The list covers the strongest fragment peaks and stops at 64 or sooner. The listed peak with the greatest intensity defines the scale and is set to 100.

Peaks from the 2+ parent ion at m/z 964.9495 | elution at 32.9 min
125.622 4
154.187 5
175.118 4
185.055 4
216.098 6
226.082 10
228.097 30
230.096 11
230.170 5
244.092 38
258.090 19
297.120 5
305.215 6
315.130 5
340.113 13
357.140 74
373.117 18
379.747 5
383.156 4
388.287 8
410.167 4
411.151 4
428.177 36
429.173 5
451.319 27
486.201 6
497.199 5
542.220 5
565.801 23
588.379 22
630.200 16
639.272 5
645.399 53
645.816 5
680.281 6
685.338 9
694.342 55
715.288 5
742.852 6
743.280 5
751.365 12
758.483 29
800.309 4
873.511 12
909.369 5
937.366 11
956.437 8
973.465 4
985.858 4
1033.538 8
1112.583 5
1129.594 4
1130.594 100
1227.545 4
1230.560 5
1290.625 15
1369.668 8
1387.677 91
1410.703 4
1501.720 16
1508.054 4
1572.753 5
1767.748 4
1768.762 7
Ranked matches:
- (ac)-ANEANPC(cam)PC(cam)DIGHK(tmtpro): firm
Molecular formula: C73[13C]7H126N22[15N]2O27S2 | Cleavages seen: 12 of 13 | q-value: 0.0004 | Protein's organism: Mus musculus | Order not shown by the fragments: A1-N2
Ions assigned: 216.098 internal NE-CO; 226.082 internal NE-H2O; 228.097 b2+; 230.096 internal PC(cam)-CO; 244.092 internal NE; 258.090 internal PC(cam); 297.120 internal NEA-H2O; 305.215 tag ion; 315.130 internal NEA; 340.113 b3-NH3+; 357.140 b3+; 373.117 internal PC(cam)D; 410.167 b4-H2O+; 411.151 b4-NH3+; 428.177 b4+; 429.173 internal NEAN; 451.319 y1+; 486.201 internal PC(cam)DI; 542.220 b5+; 565.801 y7++; 588.379 y2+; 630.200 internal PC(cam)PC(cam)D; 639.272 b6+; 645.399 y3+; 645.816 y8++; 680.281 internal PC(cam)DIGH; 685.338 y9-H2O++; 694.342 y9++; 742.852 y10-NH3++; 743.280 internal PC(cam)PC(cam)DI; 751.365 y10++; 758.483 y4+; 873.511 y5+; 956.437 p-NH3++; 1033.538 y6+; 1112.583 y7-H2O+; 1130.594 y7+; 1290.625 y8+; 1369.668 y9-H2O+; 1387.677 y9+; 1501.720 y10+; 1572.753 y11+

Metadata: Sample origin: Mus musculus. Conditions of this sample: extract: streptavidin-enriched biotinylated proteins; fraction: fraction 2. For digestion, trypsin was used. The peptide ions were fragmented by HCD.